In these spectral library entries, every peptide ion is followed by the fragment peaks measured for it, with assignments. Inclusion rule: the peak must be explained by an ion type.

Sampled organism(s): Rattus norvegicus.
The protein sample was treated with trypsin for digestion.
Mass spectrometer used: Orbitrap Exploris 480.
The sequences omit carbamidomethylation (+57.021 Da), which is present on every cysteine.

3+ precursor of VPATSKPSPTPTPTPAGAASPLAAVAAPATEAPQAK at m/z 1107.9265
129.102;5 y1-H2O
169.097;7 int(PA)
169.133;4 a2
183.149;7 int(PL-CO)
197.128;6 b2
211.144;9 int(PL)
226.118;8 int(PQ)
270.144;5 int(PAT)
282.181;15 int(PLA)
297.156;10 int(APQ)
353.218;16 int(PLAA)
368.192;8 int(APQA)
369.215;7 b4
443.261;53 y4
452.286;9 int(PLAAV)
455.225;7 int(PAGAAS)
470.225;6 int(PATEA)
485.272;9 int(PATSK)
514.298;20 y5
523.324;6 int(PLAAVA)
584.342;10 b6
643.341;6 y6
744.388;8 y7
912.478;100 y9
966.524;9 b10
983.515;48 y10
1054.552;58 y11
1076.575;5 b24-NH3^2
1153.622;25 y12
1164.625;12 b12
1224.657;27 y13
1295.696;15 y14
1362.726;14 b14
1408.787;4 y15
1505.832;30 y16
1530.807;5 b16
1592.869;7 y17
1658.878;5 b18
1729.910;13 b19
1816.944;23 b20
1960.051;4 y22
2027.071;4 b22
2098.117;7 b23
2169.157;7 b24
Chance of being right: 0.99

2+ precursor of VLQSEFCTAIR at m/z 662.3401
120.081;57 Imm-F
175.119;86 y1
185.165;65 a2
213.160;19 b2
216.098;7 int(QS)
242.150;13 int(LQ)
288.203;8 y2
341.218;8 b3
359.240;9 y3
460.288;15 y4
547.258;33 y9-H2O^2
620.318;29 y5
767.387;48 y6
896.429;29 y7
983.461;100 y8
1111.520;57 y9
Chance of being right: 0.99

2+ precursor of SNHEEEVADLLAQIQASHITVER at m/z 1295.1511
175.119;39 y1
267.109;11 int(HE)
304.161;17 y2
339.141;43 b3
396.152;5 int(HEE)
403.229;12 y3
440.188;9 a4
468.183;61 b4
504.277;46 y4
525.194;8 int(HEEE)
569.231;6 a5
597.226;49 b5
617.361;23 y5
698.274;10 a6
726.268;92 b6
754.421;24 y6
797.344;14 a7
825.337;80 b7
841.452;37 y7
896.373;42 b8
912.489;36 y8
1011.401;81 b9
1040.548;61 y9
1124.484;57 b10
1153.632;46 y10
1186.102;5 y21-NH3^2
1194.613;17 y21^2
1209.573;4 a11
1237.567;36 b11
1281.691;53 y11
1308.604;25 b12
1352.728;100 y12
1436.663;16 b13
1465.812;60 y13
1549.753;13 b14
1578.895;53 y14
1693.925;43 y15
1764.960;79 y16
1864.031;28 y17
1972.920;4 b18
1993.074;19 y18
2086.024;7 b19
2122.119;17 y19
2251.174;9 y20
2415.186;4 b22
Chance of being right: 0.99